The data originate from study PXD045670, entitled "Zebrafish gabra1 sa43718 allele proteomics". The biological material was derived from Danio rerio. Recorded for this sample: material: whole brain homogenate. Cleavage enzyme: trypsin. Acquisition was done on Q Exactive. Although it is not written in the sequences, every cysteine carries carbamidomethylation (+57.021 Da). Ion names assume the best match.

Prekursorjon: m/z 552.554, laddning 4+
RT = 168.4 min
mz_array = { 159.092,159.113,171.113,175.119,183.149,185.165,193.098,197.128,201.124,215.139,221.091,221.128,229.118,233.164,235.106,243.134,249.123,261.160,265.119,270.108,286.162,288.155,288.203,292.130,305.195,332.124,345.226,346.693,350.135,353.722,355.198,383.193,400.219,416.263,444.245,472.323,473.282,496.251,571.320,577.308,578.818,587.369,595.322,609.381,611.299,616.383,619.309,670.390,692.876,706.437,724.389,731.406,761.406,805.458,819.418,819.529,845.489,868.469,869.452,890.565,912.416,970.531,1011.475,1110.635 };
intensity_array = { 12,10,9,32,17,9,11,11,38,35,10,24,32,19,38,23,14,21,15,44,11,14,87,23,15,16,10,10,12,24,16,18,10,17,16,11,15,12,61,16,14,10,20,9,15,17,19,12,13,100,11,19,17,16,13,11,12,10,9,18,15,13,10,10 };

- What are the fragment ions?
  y1+ +R at 175.119 | y2+ +I at 288.203 | y5+ +PAD at 571.320 | y5++ at 286.162 | y6+ +V at 670.390 | y9+ +GDK at 970.531 | y11++ +SV at 578.818 | y13++ +EV at 692.876 | b2+ +EI at 243.134 | b6+ at 611.299 | b7+ +I at 724.389 | a2+ at 215.139 | int PGD at 270.108 | int PGDI at 383.193 | int VGDK at 400.219

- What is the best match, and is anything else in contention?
  EIVPGDIVEVSVGDKVPADIR
Est. probability: 99%

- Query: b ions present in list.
  b2, b6 and b7.

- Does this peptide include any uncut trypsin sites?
  It contains 1, located after K15.